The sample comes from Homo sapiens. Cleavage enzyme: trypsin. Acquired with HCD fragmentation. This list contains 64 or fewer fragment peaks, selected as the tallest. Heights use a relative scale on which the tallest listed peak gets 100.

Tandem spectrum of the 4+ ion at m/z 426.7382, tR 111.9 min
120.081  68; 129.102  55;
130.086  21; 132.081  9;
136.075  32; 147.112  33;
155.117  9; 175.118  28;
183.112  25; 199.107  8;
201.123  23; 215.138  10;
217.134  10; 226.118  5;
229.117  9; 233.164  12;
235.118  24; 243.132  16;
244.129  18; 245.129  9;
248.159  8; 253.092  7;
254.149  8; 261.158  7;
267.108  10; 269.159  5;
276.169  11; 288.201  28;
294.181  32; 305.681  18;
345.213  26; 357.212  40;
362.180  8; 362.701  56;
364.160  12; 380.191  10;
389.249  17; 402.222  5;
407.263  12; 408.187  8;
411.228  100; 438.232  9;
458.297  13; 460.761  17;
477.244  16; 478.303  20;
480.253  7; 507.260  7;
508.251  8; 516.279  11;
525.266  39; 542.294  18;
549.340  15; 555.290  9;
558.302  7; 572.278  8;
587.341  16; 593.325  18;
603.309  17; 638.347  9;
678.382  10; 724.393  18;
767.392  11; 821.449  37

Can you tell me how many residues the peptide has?
15 amino acid residues.

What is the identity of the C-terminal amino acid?
Lysine, K.

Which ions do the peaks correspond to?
{"y1 +K": 147.11, "y2 +T": 248.16, "y3 +P": 345.21, "y4 +L": 458.30, "y5 +E": 587.34, "y6 +H": 724.39, "y6^2": 362.70, "y7 +P": 821.45, "y7^2": 411.23, "y8^2 +V": 460.76, "b2 +KD": 244.13, "b3 +L": 357.21, "b5 +AN": 542.29, "y1-H2O": 129.10, "y1-NH3": 130.09, "y7-H2O^2": 402.22, "y9-H2O^2": 516.28, "b2-H2O": 226.12, "b5-NH3": 525.27, "b6-NH3": 638.35, "b7-NH3": 767.39, "internal-PT": 199.11, "internal-DL-CO": 201.12, "internal-LE-CO": 215.14, "internal-DL": 229.12, "internal-PH": 235.12, "internal-LE": 243.13, "internal-HE": 267.11, "internal-HEL-H2O": 362.18, "internal-PHE": 364.16, "internal-HEL": 380.19, "internal-PHEL": 477.24}

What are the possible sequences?
KDLANLEVPHELPTK
Confidence in the match: near certain
Alternatives: none close
Likely interfering peptide: FKTPEEAALFK (3+, m/z 427.57): b2 276.17, y2 294.18, y3 407.26, y4 478.30, y5 549.34, b5 603.31, y6 678.38